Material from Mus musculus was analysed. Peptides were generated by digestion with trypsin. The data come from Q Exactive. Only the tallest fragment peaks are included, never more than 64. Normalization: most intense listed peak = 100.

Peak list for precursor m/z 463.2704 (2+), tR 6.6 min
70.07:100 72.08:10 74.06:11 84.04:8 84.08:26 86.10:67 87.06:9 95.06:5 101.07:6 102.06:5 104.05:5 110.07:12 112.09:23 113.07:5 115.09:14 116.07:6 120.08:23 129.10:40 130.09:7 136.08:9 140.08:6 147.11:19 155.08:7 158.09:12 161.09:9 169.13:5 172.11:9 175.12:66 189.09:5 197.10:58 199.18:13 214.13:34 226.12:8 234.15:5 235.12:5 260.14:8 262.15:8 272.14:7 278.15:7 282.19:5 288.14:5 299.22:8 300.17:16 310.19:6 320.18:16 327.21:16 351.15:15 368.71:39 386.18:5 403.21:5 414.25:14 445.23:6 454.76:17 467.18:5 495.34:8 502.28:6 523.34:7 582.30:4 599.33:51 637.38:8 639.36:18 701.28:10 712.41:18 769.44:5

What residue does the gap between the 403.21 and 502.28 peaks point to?
For a gap of 99.07, the match is valine (V), with residue mass 99.07.

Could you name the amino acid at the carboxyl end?
It is arginine (R).

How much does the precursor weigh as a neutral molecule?
Neutral mass = 2 × (m/z − 1.00728) = 924.526 Da.

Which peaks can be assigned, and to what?
ion	m/z
y1 +R	175.12
y3 +NN	403.21
y4 +V	502.28
y5 +P	599.33
y5++	300.17
y6 +I	712.41
b2 +GR	214.13
b3 +I	327.21
b5 +PV	523.34
b6 +N	637.38
y1-NH3	158.09
y2-NH3	272.14
y3-NH3	386.18
y5-NH3	582.30
b2-NH3	197.10
b3-NH3	310.19
a3	299.22
a5	495.34
p-NH3++	454.76
imm. P	70.07
imm. V	72.08
imm. L/I	86.10
imm. N	87.06
imm. R-NH3	112.09

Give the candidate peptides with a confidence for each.
GRIPVNNR
ID confidence: near certain

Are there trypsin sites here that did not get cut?
Uncut after R2; total 1.

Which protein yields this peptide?
Dihydrolipoyl dehydrogenase, mitochondrial (Dld, O08749), residues 335 to 342.

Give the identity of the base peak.
m/z 70.07 corresponds to imm. P, i.e. the immonium ion of proline.